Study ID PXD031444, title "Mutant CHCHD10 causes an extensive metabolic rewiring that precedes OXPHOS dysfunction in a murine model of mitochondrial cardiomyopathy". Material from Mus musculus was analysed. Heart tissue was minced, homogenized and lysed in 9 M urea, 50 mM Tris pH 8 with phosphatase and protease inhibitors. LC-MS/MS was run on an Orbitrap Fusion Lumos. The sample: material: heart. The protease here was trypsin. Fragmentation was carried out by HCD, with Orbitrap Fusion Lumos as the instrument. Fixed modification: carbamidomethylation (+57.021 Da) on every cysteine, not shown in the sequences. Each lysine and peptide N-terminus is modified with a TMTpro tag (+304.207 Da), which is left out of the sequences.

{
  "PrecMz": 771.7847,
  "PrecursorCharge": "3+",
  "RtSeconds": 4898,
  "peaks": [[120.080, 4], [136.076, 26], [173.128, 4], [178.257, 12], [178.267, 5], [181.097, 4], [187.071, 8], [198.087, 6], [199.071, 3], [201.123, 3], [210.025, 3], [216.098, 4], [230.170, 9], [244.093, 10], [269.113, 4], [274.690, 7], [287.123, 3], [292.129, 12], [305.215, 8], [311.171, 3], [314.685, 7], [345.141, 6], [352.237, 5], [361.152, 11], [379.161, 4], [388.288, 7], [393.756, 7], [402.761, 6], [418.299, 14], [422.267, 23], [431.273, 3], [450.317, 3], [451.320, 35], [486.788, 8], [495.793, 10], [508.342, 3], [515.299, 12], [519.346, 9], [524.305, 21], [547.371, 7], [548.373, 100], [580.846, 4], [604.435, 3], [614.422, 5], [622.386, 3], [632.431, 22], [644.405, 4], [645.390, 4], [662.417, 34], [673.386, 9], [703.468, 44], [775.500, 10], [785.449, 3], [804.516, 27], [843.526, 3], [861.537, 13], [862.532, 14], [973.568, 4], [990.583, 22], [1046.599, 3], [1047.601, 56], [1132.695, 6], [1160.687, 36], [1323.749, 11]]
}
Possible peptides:
#1 ITLATGEGLYQSINPK (prob. 99%)
Modified residues: only the fixed ones
Error: +3.7 ppm
Share of listed intensity explained: 75%
Cleavages seen: 15 of 15
From protein: Rieske domain-containing protein (Rfesd, Q8K2P6)
Protein's organism: Mus musculus
Measured neutral mass: 2312.332 Da
Fragment matches: Imm-Y 136.076, int SI-28 173.128, int GE 187.071, int QS-18 198.087, int SI 201.123, int QS 216.098, int GEG 244.093, y2^2 274.690, int YQ 292.129, intact tag 305.215, int TGEG 345.141, int YQS-18 361.152, int YQS 379.161, b1 418.299, y1 451.320, b2 519.346, y2 548.373, a3 604.435, b3-18 614.422, b3 632.431, y3-18 644.405, y3-17 645.390, y3 662.417, b4 703.468, y4 775.500, b5 804.516, b6-18 843.526, b6 861.537, y5 862.532, y6-17 973.568, b7 990.583, b8 1047.601, a9 1132.695, b9 1160.687, b10 1323.749